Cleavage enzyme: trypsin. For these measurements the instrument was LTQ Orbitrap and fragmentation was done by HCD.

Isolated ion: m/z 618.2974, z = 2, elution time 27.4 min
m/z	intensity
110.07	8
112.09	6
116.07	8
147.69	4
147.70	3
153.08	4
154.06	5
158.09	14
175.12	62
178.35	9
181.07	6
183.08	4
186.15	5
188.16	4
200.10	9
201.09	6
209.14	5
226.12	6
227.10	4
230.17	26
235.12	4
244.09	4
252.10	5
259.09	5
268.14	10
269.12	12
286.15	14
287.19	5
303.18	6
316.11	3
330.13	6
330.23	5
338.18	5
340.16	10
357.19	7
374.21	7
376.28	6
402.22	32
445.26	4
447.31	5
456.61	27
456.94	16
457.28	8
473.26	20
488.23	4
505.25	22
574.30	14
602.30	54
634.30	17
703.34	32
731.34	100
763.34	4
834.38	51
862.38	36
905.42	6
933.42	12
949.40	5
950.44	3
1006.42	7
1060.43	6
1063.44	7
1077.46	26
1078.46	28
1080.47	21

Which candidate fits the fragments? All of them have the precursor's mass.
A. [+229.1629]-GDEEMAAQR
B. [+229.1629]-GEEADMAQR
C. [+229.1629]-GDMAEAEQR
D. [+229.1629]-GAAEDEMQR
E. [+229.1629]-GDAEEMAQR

E = [+229.1629]-GDAEEMAQR. Matches (b and y ions) = 9 for A, 9 for B, 8 for C, 5 for D and 15 for E.

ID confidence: firm
Peaks accounted for: 112.09 -> Imm-R-NH3 | 158.09 -> y1-NH3 | 175.12 -> y1 | 183.08 -> internal-AE-H2O | 200.10 -> internal-AQ | 201.09 -> internal-AE | 230.17 -> cleaved tag | 259.09 -> internal-EE | 286.15 -> y2-NH3 | 287.19 -> b1 | 303.18 -> y2 | 316.11 -> internal-DAE | 330.13 -> internal-AEE | 357.19 -> y3-NH3 | 374.21 -> y3 | 402.22 -> b2 | 445.26 -> a3 | 473.26 -> b3 | 488.23 -> y4-NH3 | 505.25 -> y4 | 574.30 -> a4 | 602.30 -> b4 | 634.30 -> y5 | 703.34 -> a5 | 731.34 -> b5 | 763.34 -> y6 | 834.38 -> y7 | 862.38 -> b6 | 905.42 -> a7 | 933.42 -> b7 | 949.40 -> y8